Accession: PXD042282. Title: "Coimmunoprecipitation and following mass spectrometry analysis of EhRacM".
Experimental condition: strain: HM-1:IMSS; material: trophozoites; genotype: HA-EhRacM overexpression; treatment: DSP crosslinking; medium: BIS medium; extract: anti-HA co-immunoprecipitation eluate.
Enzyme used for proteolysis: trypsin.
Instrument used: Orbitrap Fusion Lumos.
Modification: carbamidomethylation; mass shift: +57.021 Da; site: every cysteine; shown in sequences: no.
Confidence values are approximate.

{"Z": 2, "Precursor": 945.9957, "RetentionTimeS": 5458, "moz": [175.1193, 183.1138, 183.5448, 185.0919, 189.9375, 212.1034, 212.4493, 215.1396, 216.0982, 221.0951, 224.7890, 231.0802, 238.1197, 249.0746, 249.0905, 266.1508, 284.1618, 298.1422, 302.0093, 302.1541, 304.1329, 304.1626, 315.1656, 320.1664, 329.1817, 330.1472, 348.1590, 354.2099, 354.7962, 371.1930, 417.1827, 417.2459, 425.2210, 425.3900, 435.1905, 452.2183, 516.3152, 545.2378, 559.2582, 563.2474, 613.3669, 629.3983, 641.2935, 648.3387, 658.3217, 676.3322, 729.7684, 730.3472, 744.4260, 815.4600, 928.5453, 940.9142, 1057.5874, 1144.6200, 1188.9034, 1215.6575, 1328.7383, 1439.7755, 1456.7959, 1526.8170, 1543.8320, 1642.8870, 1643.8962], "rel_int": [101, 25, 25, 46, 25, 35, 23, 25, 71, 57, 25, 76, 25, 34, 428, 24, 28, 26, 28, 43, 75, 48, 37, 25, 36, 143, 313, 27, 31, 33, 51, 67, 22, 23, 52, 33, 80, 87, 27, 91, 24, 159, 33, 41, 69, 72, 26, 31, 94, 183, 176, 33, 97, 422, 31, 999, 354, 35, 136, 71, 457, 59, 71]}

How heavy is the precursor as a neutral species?
Neutral mass: 1889.977 Da; formula: (m/z − 1.00728) × 2.

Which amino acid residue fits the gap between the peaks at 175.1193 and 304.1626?
The difference is 129.0433, which corresponds to glutamate (E), residue mass 129.0426.

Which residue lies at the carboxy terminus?
Arginine (R).

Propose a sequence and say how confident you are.
M(ox)TVSQIASEIADIVIER
Estimated confidence: 99%
Other possibilities: none

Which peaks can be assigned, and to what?
m/z 175.1193: y1
m/z 185.0919: b2-64
m/z 216.0982: int SQ
m/z 221.0951: a2
m/z 231.0802: b2-18
m/z 249.0905: b2
m/z 284.1618: b3-64
m/z 304.1626: y2
m/z 315.1656: int VSQ
m/z 320.1664: a3
m/z 329.1817: int SQI
m/z 330.1472: b3-18
m/z 348.1590: b3
m/z 371.1930: b4-64
m/z 417.1827: b4-18
m/z 417.2459: y3
m/z 435.1905: b4
m/z 516.3152: y4
m/z 545.2378: b5-18
m/z 563.2474: b5
m/z 629.3983: y5
m/z 648.3387: a6
m/z 658.3217: b6-18
m/z 676.3322: b6
m/z 730.3472: b7-17
m/z 744.4260: y6
m/z 815.4600: y7
m/z 928.5453: y8
m/z 1057.5874: y9
m/z 1144.6200: y10
m/z 1215.6575: y11
m/z 1328.7383: y12
m/z 1439.7755: y13-17
m/z 1456.7959: y13
m/z 1526.8170: y14-17
m/z 1543.8320: y14
m/z 1642.8870: y15
m/z 1643.8962: y15+i

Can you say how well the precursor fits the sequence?
The error is 0.0 ppm relative to the theoretical m/z of 945.9957.

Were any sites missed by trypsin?
No.